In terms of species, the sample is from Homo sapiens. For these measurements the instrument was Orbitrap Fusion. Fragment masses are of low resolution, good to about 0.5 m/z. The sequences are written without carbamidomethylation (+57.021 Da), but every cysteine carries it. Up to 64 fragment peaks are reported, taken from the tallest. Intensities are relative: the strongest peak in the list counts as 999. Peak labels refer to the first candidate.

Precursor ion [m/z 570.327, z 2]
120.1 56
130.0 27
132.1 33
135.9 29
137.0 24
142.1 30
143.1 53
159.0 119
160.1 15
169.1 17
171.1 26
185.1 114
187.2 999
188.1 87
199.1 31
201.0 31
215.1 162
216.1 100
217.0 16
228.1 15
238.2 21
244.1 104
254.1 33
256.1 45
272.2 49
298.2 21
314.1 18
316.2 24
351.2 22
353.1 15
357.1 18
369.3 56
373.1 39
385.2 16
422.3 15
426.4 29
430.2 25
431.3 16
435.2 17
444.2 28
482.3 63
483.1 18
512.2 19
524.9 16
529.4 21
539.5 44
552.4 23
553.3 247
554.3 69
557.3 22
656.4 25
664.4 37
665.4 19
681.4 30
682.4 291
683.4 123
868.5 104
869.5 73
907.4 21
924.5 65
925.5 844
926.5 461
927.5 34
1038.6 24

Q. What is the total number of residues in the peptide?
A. The peptide has 10 residues.

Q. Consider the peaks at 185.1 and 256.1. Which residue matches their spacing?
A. gap=71.0; residue=alanine (A); residue mass=71.0

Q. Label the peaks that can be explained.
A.
  159.0 Imm-W
  185.1 y1
  187.2 a2
  215.1 b2
  238.2 y2-H2O
  244.1 a3
  254.1 b3-H2O
  256.1 y2
  272.2 b3
  351.2 y3-H2O
  369.3 y3
  430.2 a4
  482.3 y4
  483.1 y4 isotope
  553.3 y5
  554.3 y5 isotope
  664.4 y6-H2O
  682.4 y6
  683.4 y6 isotope
  868.5 y7
  869.5 y7 isotope
  907.4 y8-H2O
  925.5 y8
  926.5 y8 isotope
  1038.6 y9

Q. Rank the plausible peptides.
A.
#1 TLGWEALLAR(+10) (99%)

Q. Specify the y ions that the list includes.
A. y1, y2, y3, y4, y5, y6, y7, y8 and y9.

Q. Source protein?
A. Serine/threonine-protein kinase N1 (PKN1, Q16512), residues 876 to 885.

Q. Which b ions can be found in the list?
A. b2 and b3.